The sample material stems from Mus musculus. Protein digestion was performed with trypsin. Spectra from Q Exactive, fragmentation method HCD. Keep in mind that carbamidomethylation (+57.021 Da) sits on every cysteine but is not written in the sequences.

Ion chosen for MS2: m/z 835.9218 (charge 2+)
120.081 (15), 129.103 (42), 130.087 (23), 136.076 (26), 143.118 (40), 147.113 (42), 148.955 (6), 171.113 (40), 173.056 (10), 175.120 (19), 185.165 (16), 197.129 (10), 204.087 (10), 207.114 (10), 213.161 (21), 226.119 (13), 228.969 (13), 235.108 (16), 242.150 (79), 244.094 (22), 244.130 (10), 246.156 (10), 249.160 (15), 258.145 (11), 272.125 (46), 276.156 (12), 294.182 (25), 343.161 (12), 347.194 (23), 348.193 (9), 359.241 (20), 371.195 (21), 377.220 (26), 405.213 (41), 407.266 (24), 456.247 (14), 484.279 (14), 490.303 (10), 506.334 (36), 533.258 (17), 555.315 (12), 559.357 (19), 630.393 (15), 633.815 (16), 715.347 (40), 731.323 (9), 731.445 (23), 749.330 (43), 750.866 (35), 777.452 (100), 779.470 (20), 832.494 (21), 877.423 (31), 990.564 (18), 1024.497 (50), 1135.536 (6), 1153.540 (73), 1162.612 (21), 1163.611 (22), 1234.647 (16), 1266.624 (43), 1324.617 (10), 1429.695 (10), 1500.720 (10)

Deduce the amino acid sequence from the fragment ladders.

Converting the precursor at m/z 835.9218 (2+) to neutral mass gives 1669.829 Da.

y ladder from the C-terminus, baseline water + proton = 19.018:
y1 147.113: +128.095 = K
y2 276.156: +129.043 = E
y3 347.194: +71.038 = A
y? 533.258: +186.064 = a gap (could be W, or A + D, or E + G, in either order)
y? 749.330: +216.072 = a gap (could be D + T, or E + S, in either order)
y? 877.423: +128.093 = K
y? 1024.497: +147.074 = F
y? 1153.540: +129.043 = E
y? 1266.624: +113.084 = L/I
y? 1429.695: +163.071 = Y
y? 1500.720: +71.025 = A
From the end of the y ladder to the whole peptide (MH+): 170.12 = a gap (could be A + V, or G + L/I, in either order)

Reading from the N-terminal end, the b series starts at a proton (1.007):
b2 171.113: +170.106 = a gap (could be A + V, or G + L/I, in either order)
b3 242.150: +71.037 = A
b4 405.213: +163.063 = Y

These singly charged ions give only part of the sequence: {170.106}AYLEFK{216.072}{186.064}AEK. I and L are not distinguished.

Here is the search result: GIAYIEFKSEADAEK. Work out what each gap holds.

The gap of 170.106 is GI, calculated 170.106.
The gap of 216.072 is SE, calculated 216.075.
The gap of 186.064 is AD, calculated 186.064.
Peptide mass: 1669.820 Da (calculated).

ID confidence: firm
Peaks accounted for:
m/z 147.11: y1
m/z 276.16: y2
m/z 347.19: y3
m/z 533.26: y5
m/z 749.33: y7
m/z 877.42: y8
m/z 1024.50: y9
m/z 1153.54: y10
m/z 1266.62: y11
m/z 633.82: y11 2+
m/z 1429.70: y12
m/z 715.35: y12 2+
m/z 1500.72: y13
m/z 750.87: y13 2+
m/z 171.11: b2
m/z 242.15: b3
m/z 405.21: b4
m/z 129.10: y1-H2O
m/z 130.09: y1-NH3
m/z 258.15: y2-H2O
m/z 731.32: y7-H2O
m/z 1135.54: y10-H2O
m/z 143.12: a2
m/z 377.22: a4
m/z 207.11: AY-CO internal
m/z 235.11: AY internal
m/z 348.19: IAY internal
m/z 120.08: imm(F)
m/z 136.08: imm(Y)